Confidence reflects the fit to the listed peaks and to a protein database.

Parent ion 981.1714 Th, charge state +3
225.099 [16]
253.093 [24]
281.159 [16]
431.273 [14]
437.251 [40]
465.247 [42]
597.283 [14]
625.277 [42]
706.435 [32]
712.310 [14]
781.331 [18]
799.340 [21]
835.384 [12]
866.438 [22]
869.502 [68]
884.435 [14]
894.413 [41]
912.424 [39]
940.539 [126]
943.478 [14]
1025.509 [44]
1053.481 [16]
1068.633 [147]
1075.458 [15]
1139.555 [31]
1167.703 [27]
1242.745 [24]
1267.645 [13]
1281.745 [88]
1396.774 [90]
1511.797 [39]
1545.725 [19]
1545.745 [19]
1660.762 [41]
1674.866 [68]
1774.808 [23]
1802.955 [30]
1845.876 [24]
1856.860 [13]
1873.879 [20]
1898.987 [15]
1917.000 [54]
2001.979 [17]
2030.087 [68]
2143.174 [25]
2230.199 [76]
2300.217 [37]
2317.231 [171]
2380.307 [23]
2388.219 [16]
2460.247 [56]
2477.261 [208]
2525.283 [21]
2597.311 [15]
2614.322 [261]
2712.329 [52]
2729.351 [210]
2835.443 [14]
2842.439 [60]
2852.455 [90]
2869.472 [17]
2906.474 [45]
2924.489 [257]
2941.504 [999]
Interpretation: VLDHC(cam)SSILNKYDDNVKAYFKRGKA
Assignment confidence: 99%
Competing matches: none found
PTMs: carbamidomethylation on C5 | Elemental formula: C130H205N37O39S | Intensity explained: 88% | Cleavages seen: 21 of 24 | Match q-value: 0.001 | Neutral mass: 2940.492 Da | Termini: one end was not made by the enzyme | Residues the ladder does not order: F20-K21, R22-K24
Identified fragments: 225.099 int. DH-CO, 253.093 int. DH, 431.273 y4, 437.251 a4, 465.247 b4, 597.283 a5, 625.277 b5, 706.435 y6, 712.310 b6, 781.331 b7-H2O, 799.340 b7, 869.502 y7, 884.435 a8, 894.413 b8-H2O, 912.424 b8, 940.539 y8, 1025.509 b9, 1068.633 y9, 1139.555 b10, 1167.703 y10, 1267.645 b11, 1281.745 y11, 1396.774 y12, 1511.797 y13, 1545.745 b13, 1660.762 b14, 1674.866 y14, 1774.808 b15, 1802.955 y15, 1845.876 a16, 1856.860 b16-NH3, 1873.879 b16, 1898.987 y16-H2O, 1917.000 y16, 2001.979 b17, 2030.087 y17, 2143.174 y18, 2230.199 y19, 2300.217 y20-NH3, 2317.231 y20, 2460.247 y21-NH3, 2477.261 y21, 2597.311 y22-NH3, 2614.322 y22, 2712.329 y23-NH3, 2729.351 y23, 2835.443 b24-NH3, 2842.439 y24, 2852.455 b24, 2941.504 precursor

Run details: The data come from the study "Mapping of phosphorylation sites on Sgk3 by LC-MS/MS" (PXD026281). Species sampled: Homo sapiens. Conditions of this sample: strain: HEK 293T cells (expression host); material: purified recombinant Sgk3 protein; extract: GluC digest. Digestion enzyme: Glu-C. The mass spectrometer was Q Exactive. Multiply charged fragments may be listed at their singly charged m/z, since the data were charge-deconvoluted.